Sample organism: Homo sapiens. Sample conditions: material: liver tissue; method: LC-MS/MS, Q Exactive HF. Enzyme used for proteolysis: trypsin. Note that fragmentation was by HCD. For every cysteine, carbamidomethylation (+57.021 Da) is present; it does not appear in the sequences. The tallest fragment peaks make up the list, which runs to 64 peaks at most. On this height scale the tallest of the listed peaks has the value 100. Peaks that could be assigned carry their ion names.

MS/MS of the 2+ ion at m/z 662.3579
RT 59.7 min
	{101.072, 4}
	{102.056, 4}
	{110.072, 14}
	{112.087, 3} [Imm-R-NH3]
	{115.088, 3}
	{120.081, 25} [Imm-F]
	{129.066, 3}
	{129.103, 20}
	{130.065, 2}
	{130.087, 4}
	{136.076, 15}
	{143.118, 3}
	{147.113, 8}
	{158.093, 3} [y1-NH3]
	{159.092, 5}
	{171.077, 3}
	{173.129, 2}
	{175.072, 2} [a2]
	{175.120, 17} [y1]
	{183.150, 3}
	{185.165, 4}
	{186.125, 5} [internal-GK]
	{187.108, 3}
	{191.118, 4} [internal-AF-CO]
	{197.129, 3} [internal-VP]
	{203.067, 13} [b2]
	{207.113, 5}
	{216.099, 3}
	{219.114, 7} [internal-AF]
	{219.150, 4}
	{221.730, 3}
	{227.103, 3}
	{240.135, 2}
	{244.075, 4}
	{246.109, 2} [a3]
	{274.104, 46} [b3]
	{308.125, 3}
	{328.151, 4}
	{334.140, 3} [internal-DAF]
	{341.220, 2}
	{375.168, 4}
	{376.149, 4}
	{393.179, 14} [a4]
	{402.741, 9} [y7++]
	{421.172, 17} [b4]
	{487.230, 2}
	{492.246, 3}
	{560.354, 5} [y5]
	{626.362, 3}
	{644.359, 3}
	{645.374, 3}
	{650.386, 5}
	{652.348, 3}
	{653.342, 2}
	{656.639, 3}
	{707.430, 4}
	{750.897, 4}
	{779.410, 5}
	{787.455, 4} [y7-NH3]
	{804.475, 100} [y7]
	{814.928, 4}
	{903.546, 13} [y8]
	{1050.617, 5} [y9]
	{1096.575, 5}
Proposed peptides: {"SDAFVPFSIGKR": 0.99}
Modifications: none
Monoisotopic mass: 1322.6983 Da
Mass error: +2.2 ppm
Precursor neutral mass: 1322.701 Da